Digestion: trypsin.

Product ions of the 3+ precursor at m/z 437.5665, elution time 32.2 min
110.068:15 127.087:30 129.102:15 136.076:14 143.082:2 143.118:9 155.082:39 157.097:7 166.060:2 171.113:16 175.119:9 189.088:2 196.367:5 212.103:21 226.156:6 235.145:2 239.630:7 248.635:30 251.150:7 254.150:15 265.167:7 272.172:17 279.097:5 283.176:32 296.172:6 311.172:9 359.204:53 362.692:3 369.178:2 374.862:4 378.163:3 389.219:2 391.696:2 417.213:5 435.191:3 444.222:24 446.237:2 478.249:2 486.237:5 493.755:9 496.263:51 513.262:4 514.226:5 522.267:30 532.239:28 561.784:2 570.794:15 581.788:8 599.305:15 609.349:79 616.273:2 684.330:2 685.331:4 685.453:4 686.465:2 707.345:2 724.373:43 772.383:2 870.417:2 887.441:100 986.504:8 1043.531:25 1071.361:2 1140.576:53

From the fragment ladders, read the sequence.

Given a precursor m/z of 437.5665 and a charge of 3+, the neutral mass equals 1309.678 Da.

y ladder (C-terminus first), start = water + proton (19.018):
y1 175.119: +156.101 = R
y2 272.172: +97.053 = P
y3 359.204: +87.032 = S
y4 496.263: +137.059 = H
y5 609.349: +113.086 = L/I
y6 724.373: +115.024 = D
y7 887.441: +163.068 = Y
y8 986.504: +99.063 = V
y9 1043.531: +57.027 = G
y10 1140.576: +97.045 = P
MH+ - last y ion: 170.11 = a mass that would fit A + V, or G + L/I

The steps fix {170.11}PGVYDLHSPR, where a mass stands for residues that they leave open. Read L as L or I.

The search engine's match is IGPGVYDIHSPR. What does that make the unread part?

170.11 = IG (calculated 170.106)
Whole peptide: calculated 1309.678 Da, measured 1309.678.

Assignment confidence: 0.99
Labelled peaks: 887.441 -> y7, 609.349 -> y5, 359.204 -> y3, 1140.576 -> y10, 496.263 -> y4, 724.373 -> y6, 155.082 -> int(GP), 127.087 -> int(GP-CO), 248.635 -> y4++, 522.267 -> y9++, 532.239 -> int(PGVYD), 1043.531 -> y9, 444.222 -> y7++, 212.103 -> int(GPG), 272.172 -> y2, 171.113 -> b2, 254.150 -> int(PGV), 129.102 -> int(GV-CO), 570.794 -> y10++, 599.305 -> y11++, 136.076 -> imm Y, 311.172 -> int(GPGV), 493.755 -> y8++, 143.118 -> a2, 175.119 -> y1, 986.504 -> y8, 251.150 -> int(IH), 157.097 -> int(GV), 239.630 -> y4-H2O++, 296.172 -> y5-H2O++, 279.097 -> int(YD), 417.213 -> int(PGVY), 513.262 -> y9-H2O++, 362.692 -> y6++, 435.191 -> int(GVYD), 378.163 -> int(VYD), 870.417 -> y7-NH3, 561.784 -> y10-H2O++, 478.249 -> y4-H2O, 707.345 -> y6-NH3, 684.330 -> b7-H2O